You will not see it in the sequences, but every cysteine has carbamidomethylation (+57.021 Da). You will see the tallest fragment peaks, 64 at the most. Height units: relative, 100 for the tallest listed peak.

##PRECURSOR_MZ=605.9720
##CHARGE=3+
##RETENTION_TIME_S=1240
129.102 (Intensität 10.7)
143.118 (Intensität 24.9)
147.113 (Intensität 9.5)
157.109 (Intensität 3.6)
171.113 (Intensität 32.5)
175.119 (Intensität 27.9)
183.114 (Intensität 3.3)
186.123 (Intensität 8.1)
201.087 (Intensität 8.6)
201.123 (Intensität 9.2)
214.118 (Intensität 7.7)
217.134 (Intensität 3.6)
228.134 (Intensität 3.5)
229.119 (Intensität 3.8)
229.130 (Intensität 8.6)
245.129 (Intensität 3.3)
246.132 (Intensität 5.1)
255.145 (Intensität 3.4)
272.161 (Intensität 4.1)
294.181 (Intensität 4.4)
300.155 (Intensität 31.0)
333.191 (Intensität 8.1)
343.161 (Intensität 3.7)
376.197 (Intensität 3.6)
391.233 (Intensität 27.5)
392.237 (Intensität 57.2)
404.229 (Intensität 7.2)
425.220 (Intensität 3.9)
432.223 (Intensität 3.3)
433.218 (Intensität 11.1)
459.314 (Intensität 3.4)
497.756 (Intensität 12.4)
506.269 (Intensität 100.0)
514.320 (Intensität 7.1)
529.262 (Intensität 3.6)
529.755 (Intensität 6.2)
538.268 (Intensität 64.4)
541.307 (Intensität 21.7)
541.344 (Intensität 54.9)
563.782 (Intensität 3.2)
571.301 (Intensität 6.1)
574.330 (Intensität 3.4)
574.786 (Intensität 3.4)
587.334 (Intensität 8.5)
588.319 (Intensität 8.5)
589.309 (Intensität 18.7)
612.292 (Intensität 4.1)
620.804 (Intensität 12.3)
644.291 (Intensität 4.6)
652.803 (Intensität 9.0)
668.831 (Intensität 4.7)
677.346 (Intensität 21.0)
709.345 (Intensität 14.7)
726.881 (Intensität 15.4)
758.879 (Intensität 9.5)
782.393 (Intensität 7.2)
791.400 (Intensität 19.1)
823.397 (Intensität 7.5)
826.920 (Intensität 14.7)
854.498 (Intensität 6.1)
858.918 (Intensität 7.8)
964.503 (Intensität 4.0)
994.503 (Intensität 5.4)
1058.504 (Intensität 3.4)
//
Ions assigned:
143.118 → a2
157.109 → y1-H2O
171.113 → b2
175.119 → y1
272.161 → a3
300.155 → b3
343.161 → LND internal
425.220 → y6++
459.314 → y3
506.269 → y8-CH4SO++
529.262 → y8-H2O++
529.755 → y8-NH3++
538.268 → y8++
620.804 → y10-CH4SO++
644.291 → y10-NH3++
652.803 → y10++
677.346 → y11-CH4SO++
709.345 → y11++
726.881 → y12-CH4SO++
758.879 → y12++
791.400 → y13-CH4SO++
823.397 → y13++
826.920 → y14-CH4SO++
858.918 → y14++
1058.504 → y8-NH3
Possible peptides:
* VAEVLNDPENM[Oxidation]EKRR (0.99)
Modified residues: oxidation on M11 | Formula: C74H126N24O27S | Calculated monoisotopic mass: 1814.8945 Da | Mass error: -0.2 ppm | Explained intensity: 53% | Backbone bonds with an ion: 9 of 14 | Organism: Homo sapiens | Order taken from the database: N6-D7, P8-E9, N10-E12, K13-R14

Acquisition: The biological source of the sample is Homo sapiens. Proteins were cut into peptides with trypsin. Precursor fragmentation: HCD.